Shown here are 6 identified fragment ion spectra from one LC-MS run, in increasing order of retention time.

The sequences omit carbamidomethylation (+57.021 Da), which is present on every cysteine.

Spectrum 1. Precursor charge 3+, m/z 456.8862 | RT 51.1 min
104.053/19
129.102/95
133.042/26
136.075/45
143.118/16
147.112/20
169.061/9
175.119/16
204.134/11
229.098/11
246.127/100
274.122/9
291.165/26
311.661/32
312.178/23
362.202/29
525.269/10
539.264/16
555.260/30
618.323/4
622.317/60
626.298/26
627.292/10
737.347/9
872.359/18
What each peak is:
mz,ion
147.11,y1 +K
204.13,y2 +G
291.17,y3 +S
362.20,y4 +A
525.27,y5 +Y
622.32,y6 +P
311.66,y6²⁺
737.35,y7 +D
274.12,b2 +CL
129.10,y1-H2O
539.26,y10-H2O²⁺
133.04,a1
246.13,a2
136.08,immonium Y
Candidate peptides:
1. CLETKDPYASGK: 99%

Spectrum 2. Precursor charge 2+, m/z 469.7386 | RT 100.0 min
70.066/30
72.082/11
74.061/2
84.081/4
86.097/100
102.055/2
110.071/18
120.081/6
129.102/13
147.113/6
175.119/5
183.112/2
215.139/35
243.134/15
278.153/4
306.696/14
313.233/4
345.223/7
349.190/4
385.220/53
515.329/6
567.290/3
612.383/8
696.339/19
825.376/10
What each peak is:
mz,ion
147.11,y1 +K
278.15,y2 +M
349.19,y3 +A
567.29,y5 +AF
696.34,y6 +E
825.38,y7 +E
243.13,b2 +LE
129.10,y1-H2O
215.14,a2
84.08,immonium K-NH3
86.10,immonium L/I
102.06,immonium E
120.08,immonium F
Candidate peptides:
1. LEEAFAMK: 90%

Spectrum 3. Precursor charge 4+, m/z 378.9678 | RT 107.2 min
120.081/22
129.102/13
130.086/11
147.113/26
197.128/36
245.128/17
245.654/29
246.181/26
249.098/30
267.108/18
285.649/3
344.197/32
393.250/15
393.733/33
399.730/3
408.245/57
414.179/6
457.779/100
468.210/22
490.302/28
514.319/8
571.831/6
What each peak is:
mz,ion
147.11,y1 +K
408.25,y6²⁺
457.78,y7²⁺ +V
514.32,y8²⁺ +I
571.83,y9²⁺ +D
129.10,y1-H2O
130.09,y1-NH3
399.73,y6-NH3²⁺
468.21,b4-H2O
Candidate peptides:
1. QLEDIVNREIRK: 90%

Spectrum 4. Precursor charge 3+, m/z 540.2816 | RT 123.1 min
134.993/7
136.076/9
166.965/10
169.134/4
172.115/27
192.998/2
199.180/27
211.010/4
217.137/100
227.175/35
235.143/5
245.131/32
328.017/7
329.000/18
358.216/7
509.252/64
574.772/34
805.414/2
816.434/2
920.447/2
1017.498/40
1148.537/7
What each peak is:
mz,ion
805.41,y7
920.45,y8 +D
1017.50,y9 +P
509.25,y9²⁺
1148.54,y10 +M
574.77,y10²⁺
245.13,b2 +MI
358.22,b3 +L
217.14,a2
199.18,int IL-CO
227.18,int IL
Candidate peptides:
1. MILIMPDNSTAERK: 90%

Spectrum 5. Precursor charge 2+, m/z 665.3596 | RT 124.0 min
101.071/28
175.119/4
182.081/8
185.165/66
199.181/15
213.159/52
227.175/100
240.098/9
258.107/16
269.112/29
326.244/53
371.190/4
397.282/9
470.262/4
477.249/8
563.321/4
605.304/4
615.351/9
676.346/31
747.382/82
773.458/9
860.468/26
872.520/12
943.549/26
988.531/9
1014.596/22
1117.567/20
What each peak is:
mz,ion
477.25,y4
605.30,y5 +Q
676.35,y6 +A
747.38,y7 +A
860.47,y8 +I
988.53,y9 +Q
1117.57,y10 +E
213.16,b2 +VL
470.26,b4 +EQ
185.17,a2
240.10,int EQ-H2O
258.11,int EQ
371.19,int LEQ
101.07,immonium Q
Candidate peptides:
1. VLEQIAAQMQAK: 90%

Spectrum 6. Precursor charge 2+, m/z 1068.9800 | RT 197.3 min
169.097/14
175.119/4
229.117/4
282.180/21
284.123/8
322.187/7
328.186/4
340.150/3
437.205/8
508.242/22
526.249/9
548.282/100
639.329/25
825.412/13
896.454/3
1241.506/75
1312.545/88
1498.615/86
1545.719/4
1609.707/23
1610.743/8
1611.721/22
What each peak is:
mz,ion
175.12,y1 +R
322.19,y2 +F
548.28,y4 +PE
1241.51,y10
1312.55,y11 +A
1498.62,y12 +W
1611.72,y13 +L
526.25,b5
639.33,b6 +L
825.41,b7 +W
896.45,b8 +A
340.15,b3-H2O
437.21,b4-H2O
508.24,b5-H2O
169.10,int PA
229.12,int LD
282.18,int PAL
284.12,int DPA
Candidate peptides:
1. ELDPALWAGDYENDPEFR: 90%

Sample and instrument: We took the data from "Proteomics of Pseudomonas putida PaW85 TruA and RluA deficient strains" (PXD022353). Sample from Pseudomonas putida KT2440. Protease used: trypsin. For these measurements the instrument was LTQ Orbitrap XL.